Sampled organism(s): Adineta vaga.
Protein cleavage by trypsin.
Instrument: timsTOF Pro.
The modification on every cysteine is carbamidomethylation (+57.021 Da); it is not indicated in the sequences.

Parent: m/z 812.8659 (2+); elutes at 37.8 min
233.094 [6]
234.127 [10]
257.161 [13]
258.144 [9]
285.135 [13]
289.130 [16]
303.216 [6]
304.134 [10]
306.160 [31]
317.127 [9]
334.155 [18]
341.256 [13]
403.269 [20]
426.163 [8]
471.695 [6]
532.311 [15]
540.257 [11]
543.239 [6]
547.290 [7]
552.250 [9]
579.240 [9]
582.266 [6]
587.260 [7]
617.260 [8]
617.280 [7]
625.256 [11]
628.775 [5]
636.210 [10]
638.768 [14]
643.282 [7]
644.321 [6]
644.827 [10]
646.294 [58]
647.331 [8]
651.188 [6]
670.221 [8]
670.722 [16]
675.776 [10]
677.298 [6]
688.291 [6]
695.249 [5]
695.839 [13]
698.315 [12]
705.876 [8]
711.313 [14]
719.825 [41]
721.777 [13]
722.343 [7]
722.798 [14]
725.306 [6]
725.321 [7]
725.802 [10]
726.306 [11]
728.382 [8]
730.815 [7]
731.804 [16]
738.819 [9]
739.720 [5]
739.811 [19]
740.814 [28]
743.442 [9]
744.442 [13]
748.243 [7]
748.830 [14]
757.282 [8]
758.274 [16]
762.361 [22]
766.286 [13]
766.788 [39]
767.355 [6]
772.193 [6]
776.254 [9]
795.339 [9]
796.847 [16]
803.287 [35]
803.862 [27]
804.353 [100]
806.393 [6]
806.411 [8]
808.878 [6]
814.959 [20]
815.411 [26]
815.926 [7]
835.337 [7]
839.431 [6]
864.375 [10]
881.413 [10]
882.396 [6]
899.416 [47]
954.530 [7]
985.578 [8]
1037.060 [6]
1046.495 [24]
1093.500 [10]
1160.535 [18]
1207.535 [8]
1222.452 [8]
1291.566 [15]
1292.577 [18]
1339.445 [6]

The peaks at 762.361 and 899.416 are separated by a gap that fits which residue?
Peak-to-peak difference 137.055; matches histidine (H), residue mass 137.059.

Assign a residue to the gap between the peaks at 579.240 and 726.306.
Gap: 147.066 | Match: phenylalanine (F) | Residue mass: 147.068

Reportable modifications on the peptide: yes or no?
No reportable modification.

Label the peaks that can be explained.
  403.27 y3 +KQK
  532.31 y4 +E
  647.33 y5 +D
  762.36 y6 +D
  899.42 y7 +H
  1046.50 y8 +F
  1160.54 y9 +N
  1291.57 y10 +M
  646.29 y10++
  719.83 y11++ +F
  334.16 b2 +WF
  579.24 b4 +MN
  726.31 b5 +F
  1222.45 b9
  675.78 b10++ +K
  739.81 b11++ +Q
  257.16 y2-H2O
  258.14 y2-NH3
  881.41 y7-H2O
  882.40 y7-NH3
  711.31 y11-NH3++
  730.82 b11-H2O++
  306.16 a2
  698.32 a5
  803.86 precursor-H2O++
  804.35 precursor-NH3++
  285.14 FH internal
  1292.58 y10 isotope

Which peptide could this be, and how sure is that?
WFMNFHDDEKQK, 99%